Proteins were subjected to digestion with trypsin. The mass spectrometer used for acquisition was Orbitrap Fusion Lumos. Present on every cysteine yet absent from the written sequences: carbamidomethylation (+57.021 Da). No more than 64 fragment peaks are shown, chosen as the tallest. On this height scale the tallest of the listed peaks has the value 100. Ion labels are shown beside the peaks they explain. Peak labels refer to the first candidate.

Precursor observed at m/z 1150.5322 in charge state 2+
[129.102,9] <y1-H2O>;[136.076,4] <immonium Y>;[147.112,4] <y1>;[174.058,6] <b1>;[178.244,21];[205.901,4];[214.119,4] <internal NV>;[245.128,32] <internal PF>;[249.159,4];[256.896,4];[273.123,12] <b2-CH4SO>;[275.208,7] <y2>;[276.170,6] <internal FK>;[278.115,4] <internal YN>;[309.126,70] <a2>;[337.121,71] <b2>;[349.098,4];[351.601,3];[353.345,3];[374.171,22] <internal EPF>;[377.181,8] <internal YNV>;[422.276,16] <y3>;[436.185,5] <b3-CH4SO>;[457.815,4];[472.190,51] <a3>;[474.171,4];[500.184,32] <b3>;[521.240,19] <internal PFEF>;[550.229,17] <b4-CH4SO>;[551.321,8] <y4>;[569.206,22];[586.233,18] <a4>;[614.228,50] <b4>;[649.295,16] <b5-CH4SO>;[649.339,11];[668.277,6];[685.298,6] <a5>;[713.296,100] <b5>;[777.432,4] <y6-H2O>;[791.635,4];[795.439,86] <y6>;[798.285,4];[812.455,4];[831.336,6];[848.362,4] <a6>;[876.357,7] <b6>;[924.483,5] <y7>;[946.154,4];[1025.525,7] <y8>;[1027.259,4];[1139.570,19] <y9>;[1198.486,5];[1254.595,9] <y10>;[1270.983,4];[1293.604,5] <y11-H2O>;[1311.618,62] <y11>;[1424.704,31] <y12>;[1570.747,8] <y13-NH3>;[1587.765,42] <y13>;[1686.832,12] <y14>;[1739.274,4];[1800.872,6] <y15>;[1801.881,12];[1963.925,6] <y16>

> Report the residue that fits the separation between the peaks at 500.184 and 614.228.
That is a gap of 114.044, so it matches asparagine (N) (residue mass 114.043).

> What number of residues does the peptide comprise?
It has 18 residues.

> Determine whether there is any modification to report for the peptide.
Yes. Reportable: an acetaldehyde adduct on the N-terminus and oxidation on M1.

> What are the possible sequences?
(+26.02)-M(+15.99)YYNVYIGDNTEPFEFKK
Probability: 0.90

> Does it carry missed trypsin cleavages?
1; cleavage was missed after K17.

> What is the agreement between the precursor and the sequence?
Compared with the calculated m/z (1150.5326), the error amounts to -0.4 ppm.

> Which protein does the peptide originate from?
Lipocalin-like domain-containing protein (CUB97_07310, A0A2M8MA30), residues 387 to 404; number of other genes with the same peptide: 12.